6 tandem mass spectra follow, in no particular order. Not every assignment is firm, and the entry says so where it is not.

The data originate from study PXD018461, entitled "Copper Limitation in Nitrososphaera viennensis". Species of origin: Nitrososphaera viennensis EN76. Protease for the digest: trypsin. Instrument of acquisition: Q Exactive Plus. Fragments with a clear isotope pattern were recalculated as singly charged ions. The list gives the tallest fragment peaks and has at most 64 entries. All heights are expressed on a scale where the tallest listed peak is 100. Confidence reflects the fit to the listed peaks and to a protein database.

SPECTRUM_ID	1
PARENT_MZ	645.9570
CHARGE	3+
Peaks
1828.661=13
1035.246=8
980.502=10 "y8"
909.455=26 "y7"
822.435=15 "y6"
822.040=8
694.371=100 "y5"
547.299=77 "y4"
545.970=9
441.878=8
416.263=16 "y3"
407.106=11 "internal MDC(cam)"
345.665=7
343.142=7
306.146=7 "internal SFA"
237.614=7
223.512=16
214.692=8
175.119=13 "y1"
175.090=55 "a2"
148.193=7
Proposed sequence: AMMDC(cam)LSFASQFMQIR [0.90]
Bonds covered: 7 of 15
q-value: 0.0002
Protein: Alpha-D-phosphohexomutase (NVIE_015310, A0A060HRE7)

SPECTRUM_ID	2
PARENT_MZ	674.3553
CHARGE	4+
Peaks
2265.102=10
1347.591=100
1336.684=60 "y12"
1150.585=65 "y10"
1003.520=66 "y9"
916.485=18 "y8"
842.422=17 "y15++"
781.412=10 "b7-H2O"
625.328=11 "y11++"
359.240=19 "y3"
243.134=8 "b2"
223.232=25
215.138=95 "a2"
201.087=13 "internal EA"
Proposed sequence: EIAVEKELVEAFSVFSGEQKDLAR [0.90]
Bonds covered: 8 of 23
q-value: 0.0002
Protein: Uncharacterized protein (NVIE_027940, A0A060HUF9)

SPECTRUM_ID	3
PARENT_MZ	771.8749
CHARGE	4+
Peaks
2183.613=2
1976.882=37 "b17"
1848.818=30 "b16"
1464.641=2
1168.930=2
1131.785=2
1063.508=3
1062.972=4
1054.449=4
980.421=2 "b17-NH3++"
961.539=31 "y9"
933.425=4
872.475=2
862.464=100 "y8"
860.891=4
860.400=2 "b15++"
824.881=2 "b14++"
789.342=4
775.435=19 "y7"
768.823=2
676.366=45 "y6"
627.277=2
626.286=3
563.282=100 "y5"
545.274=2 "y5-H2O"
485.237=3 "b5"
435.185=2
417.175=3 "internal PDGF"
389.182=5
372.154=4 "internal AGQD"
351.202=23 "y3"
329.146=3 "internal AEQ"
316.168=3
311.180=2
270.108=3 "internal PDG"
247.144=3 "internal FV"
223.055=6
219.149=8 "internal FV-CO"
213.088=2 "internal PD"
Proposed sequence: IAGQDFYC(cam)KEHADLAEQFVSVLPDGFK [0.90]
Bonds covered: 11 of 26
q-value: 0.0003
Protein: Acetylornithine aminotransferase (argD2, A0A060HFM6)

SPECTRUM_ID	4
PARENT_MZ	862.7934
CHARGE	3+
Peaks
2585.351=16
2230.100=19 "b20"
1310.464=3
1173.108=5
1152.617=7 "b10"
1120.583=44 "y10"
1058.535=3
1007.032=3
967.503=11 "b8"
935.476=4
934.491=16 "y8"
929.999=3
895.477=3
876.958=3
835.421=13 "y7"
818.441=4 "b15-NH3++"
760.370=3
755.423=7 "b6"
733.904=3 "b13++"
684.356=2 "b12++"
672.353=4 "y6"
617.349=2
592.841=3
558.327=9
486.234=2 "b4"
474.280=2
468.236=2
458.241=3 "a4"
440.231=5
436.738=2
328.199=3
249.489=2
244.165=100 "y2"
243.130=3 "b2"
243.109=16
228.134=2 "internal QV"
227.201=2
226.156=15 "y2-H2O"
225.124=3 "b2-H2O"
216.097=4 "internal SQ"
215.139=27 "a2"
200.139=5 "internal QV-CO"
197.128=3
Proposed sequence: ELGWLRPDGKSQVSVVYEEGIPK [0.99]
Bonds covered: 12 of 22
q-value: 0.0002
Protein: Methionine adenosyltransferase (metK, A0A060HM19)

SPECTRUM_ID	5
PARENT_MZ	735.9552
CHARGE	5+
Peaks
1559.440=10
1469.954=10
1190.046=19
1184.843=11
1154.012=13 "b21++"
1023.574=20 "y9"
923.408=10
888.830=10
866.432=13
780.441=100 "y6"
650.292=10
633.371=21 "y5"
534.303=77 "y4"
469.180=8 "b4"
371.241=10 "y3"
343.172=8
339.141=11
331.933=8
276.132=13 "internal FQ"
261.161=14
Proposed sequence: AHMEANPLDHGEDRFMALEAAAFQSGVFVYVPR [0.60]; else anything else [0.40]

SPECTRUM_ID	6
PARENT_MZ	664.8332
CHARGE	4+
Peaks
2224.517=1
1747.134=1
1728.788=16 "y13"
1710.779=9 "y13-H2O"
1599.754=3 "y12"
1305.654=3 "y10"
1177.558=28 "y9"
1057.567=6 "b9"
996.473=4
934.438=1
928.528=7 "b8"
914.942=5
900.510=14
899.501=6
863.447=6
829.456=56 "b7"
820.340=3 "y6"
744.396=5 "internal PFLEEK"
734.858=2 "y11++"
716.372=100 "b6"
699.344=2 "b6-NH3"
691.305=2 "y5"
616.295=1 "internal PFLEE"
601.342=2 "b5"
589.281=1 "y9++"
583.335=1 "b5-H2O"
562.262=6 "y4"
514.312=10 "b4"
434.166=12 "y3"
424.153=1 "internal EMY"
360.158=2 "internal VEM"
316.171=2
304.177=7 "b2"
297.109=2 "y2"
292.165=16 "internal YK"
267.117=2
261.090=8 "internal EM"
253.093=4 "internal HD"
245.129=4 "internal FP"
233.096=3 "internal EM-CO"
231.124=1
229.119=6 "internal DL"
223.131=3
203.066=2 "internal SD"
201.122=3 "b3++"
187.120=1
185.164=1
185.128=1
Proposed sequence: RFPLSDLVEMYKPFLEEKHDY [0.99]
Bonds covered: 16 of 20
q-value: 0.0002
Protein: Putative metallophosphoesterase (NVIE_028520, A0A060HUL4)